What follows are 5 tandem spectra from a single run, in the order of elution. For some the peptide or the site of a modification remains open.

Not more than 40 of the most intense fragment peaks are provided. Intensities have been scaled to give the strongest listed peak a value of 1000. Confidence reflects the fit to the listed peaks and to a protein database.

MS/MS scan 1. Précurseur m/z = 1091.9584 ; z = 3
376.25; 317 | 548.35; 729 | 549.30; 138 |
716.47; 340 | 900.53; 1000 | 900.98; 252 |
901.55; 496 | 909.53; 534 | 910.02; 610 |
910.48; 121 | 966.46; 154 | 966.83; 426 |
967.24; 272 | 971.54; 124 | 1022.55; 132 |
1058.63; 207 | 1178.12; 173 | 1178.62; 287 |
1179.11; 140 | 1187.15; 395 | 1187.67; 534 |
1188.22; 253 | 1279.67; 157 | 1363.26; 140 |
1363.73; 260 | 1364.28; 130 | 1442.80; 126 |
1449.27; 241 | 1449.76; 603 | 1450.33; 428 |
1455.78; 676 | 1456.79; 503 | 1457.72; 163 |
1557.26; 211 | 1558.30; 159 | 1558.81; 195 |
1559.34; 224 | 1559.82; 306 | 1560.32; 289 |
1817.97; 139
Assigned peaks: [(548.35, "y2"), (716.47, "y4"), (900.53, "y6"), (971.54, "y7"), (1058.63, "y8"), (1455.78, "y12"), (1449.76, "y23 2+"), (966.83, "y23 3+"), (376.25, "b1"), (1817.97, "b12"), (910.02, "b12 2+"), (1022.55, "b14 2+"), (1187.67, "b18 2+"), (1279.67, "b20 2+"), (1363.73, "b22 2+"), (1178.12, "b18-H2O 2+"), (900.98, "b12-NH3 2+ or b12-H2O 2+"), (549.30, "y2 isotope"), (1456.79, "y12 isotope")]
Likeliest peptide: (+304.21)-APPTLQAETATK(+304.21)PQATSAPSPAPK(+304.21) via the M+1 peak (0.85)
Mods: a TMTpro tag on the N-terminus, a TMTpro tag on K12 and a TMTpro tag on K24
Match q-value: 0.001
Measured neutral mass: 3272.853 Da (M+1 peak)

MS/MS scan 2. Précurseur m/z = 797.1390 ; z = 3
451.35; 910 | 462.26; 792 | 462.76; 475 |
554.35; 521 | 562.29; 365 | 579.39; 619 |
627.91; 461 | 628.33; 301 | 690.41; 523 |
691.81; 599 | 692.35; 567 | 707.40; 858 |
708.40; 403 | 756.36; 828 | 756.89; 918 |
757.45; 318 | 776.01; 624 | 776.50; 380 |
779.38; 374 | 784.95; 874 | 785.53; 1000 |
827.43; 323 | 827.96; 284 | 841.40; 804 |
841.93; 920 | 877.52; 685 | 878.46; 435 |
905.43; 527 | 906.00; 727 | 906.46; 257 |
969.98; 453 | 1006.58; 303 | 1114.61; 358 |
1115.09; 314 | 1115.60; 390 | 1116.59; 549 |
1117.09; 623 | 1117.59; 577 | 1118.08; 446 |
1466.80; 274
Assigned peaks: [(451.35, "y1"), (579.39, "y2"), (707.40, "y3"), (877.52, "y5"), (1006.58, "y6"), (462.26, "b3 2+"), (554.35, "b5 2+"), (627.91, "b6 2+"), (691.81, "b7 2+"), (756.89, "b8 2+"), (784.95, "b9 2+"), (841.93, "b10 2+"), (906.00, "b11 2+"), (969.98, "b12 2+"), (708.40, "y3 isotope"), (878.46, "y5 isotope")]
Likeliest peptide: (+304.21)-K(+304.21)ADAIFQEGIQQK(+304.21) via the M+1 peak (0.99)
Mods: a TMTpro tag on the N-terminus, a TMTpro tag on K1 and a TMTpro tag on K13
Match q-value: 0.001
Measured neutral mass: 2388.395 Da (M+1 peak)

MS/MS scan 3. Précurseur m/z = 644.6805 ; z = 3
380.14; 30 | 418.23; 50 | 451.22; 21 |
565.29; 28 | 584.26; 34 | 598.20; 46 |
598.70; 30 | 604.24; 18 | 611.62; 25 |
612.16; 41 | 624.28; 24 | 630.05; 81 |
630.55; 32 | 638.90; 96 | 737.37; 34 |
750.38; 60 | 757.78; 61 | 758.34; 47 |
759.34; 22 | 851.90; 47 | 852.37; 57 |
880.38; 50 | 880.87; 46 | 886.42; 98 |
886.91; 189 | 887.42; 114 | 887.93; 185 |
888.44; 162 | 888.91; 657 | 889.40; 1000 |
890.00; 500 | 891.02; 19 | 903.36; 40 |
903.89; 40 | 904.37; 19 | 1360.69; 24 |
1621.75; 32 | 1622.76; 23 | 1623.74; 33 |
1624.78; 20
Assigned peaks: [(451.22, "y1"), (565.29, "y3"), (737.37, "y5"), (888.44, "y6"), (757.78, "y11 2+"), (418.23, "b1"), (604.24, "b3"), (598.20, "b7 2+"), (638.90, "precursor-H2O 3+")]
Likeliest peptide: (+304.21)-ISVYYNEATGGK(+304.21) with a sodium ion in place of a proton (+21.982 Da); the site is not settled (0.40)
Measured neutral mass: 1931.020 Da

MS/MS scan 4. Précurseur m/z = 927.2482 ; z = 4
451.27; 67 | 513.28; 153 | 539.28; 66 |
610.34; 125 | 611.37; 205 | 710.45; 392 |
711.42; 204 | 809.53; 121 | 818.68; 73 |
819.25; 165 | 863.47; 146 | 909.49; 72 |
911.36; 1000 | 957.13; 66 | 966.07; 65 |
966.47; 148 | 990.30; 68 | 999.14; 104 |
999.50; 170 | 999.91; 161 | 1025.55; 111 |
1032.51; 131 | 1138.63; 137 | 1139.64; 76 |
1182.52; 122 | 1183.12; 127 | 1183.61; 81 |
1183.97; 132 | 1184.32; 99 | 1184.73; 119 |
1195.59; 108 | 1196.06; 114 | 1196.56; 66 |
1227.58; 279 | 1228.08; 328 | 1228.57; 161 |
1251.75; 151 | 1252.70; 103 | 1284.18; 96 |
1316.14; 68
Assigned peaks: [(451.27, "y1"), (611.37, "y2"), (710.45, "y3"), (809.53, "y4"), (1228.08, "y16 2+"), (818.68, "y16 3+"), (1284.18, "y17 2+"), (539.28, "b2"), (610.34, "b3"), (1025.55, "b7"), (513.28, "b7 2+"), (1138.63, "b8"), (1251.75, "b9"), (1316.14, "b19 2+"), (966.47, "b21 3+"), (909.49, "b6-NH3"), (999.14, "y21 3+ or b22 3+"), (1139.64, "b8 isotope"), (1252.70, "b9 isotope")]
Likeliest peptide: (+304.21)-YAATSQVLLPSK(+304.21)DVM(+15.99)QGTDEHVVC(+57.02)K(+304.21) via the M+1 peak (0.90)
Mods: a TMTpro tag on the N-terminus, a TMTpro tag on K12, oxidation on M15, carbamidomethylation on C24 and a TMTpro tag on K25
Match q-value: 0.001
Measured neutral mass: 3704.964 Da (M+1 peak)

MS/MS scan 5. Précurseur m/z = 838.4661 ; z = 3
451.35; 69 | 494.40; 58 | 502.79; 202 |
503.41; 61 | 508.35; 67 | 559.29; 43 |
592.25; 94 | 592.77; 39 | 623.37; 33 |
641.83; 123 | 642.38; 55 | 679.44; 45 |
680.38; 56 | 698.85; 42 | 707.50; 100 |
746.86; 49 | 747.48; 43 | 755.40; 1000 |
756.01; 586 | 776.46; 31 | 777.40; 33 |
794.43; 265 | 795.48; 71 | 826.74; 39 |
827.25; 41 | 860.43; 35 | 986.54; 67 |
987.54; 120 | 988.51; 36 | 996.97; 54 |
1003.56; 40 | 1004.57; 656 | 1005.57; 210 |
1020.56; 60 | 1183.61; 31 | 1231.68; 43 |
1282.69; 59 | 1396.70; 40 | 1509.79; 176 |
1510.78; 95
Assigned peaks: [(451.35, "y1"), (508.35, "y2"), (623.37, "y3"), (680.38, "y4"), (1004.57, "y7"), (502.79, "y7 2+"), (559.29, "y8 2+"), (1231.68, "y9"), (747.48, "y11 2+"), (707.50, "b4"), (1020.56, "b7"), (1183.61, "b8"), (592.25, "b8 2+"), (1282.69, "b9"), (641.83, "b9 2+"), (1396.70, "b10"), (698.85, "b10 2+"), (1509.79, "b11"), (755.40, "b11 2+"), (986.54, "y7-H2O"), (679.44, "a4"), (794.43, "y5 or b5"), (1005.57, "y7 isotope"), (1510.78, "b11 isotope")]
Likeliest peptide: (+304.21)-AFLASPEYVNLPINGN(+0.98)GK(+304.21) (0.90); else (+304.21)-AFLASPEYVNLPIN(+0.98)GNGK(+304.21) (0.10)
Mods: a TMTpro tag on the N-terminus, deamidation on N16 and a TMTpro tag on K18
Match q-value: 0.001
Measured neutral mass: 2512.376 Da

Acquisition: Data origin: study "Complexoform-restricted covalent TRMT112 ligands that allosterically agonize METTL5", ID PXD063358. Sampled organism(s): Homo sapiens. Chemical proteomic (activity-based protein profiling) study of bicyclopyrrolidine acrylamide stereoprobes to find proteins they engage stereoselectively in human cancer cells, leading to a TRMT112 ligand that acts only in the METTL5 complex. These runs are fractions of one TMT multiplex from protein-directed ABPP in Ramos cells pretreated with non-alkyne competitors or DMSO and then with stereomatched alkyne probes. Ramos cells treated with competitors (50 µM, 3 h) then alkyne probes (10 µM, 1 h); lysate click-conjugated to biotin-azide, streptavidin-enriched, on-bead trypsin digest, TMT labelled, fractionated; C18 nanoLC, Orbitrap MS3-based TMT quantification. Experimental condition: strain: Ramos; material: cells; extract: streptavidin enrichment of probe-labelled proteins (protein-directed ABPP); method: TMT multiplex, MS3, Orbitrap; multiplexed conditions: DMSO or competitors FWG-1A, FWG-1B, FWG-2A, FWG-2B (50 µM, 3 h) followed by alkyne probes FWG-3A, FWG-3B, FWG-4A, FWG-4B (10 µM, 1 h); fraction: 08. Digestion enzyme: trypsin. Tandem mass spectra were obtained by CID. Fragment m/z values are accurate only to about 0.5.